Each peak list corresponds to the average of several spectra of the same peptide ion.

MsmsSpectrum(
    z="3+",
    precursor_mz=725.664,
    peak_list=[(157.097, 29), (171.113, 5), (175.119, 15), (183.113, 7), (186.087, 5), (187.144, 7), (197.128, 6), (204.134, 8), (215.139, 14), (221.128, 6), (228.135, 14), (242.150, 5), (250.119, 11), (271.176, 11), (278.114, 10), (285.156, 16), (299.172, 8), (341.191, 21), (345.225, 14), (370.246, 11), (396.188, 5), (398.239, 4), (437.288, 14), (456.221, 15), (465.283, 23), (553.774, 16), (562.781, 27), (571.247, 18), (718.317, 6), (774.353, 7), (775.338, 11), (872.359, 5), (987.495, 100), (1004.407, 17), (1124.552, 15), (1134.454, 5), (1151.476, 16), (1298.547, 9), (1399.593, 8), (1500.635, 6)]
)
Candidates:
1. VGAGINYTTFFDNGFN[Deamidated]DHGK 98%
PTMs: deamidation on N16; Intensity explained: 44%; Protein: Outer membrane protein W (ompW, P0A915)
Ions assigned: b2 = 157.097, y3 = 341.191, y5 = 571.247, y9 = 1004.407, b4 = 285.156, y10 = 1151.476, y4 = 456.221, b3 = 228.135, y7 = 775.338, a5 = 370.246, y11 = 1298.547, y2 = 204.134, internal GAGI = 299.172, y12 = 1399.593, y13 = 1500.635, y6 = 718.317, internal TFF = 396.188, internal AGI = 242.150, y10-NH3 = 1134.454, y8-NH3 = 872.359, internal GAG = 186.087, b5 = 398.239

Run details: The material is from Escherichia coli. Fragmentation mode: HCD.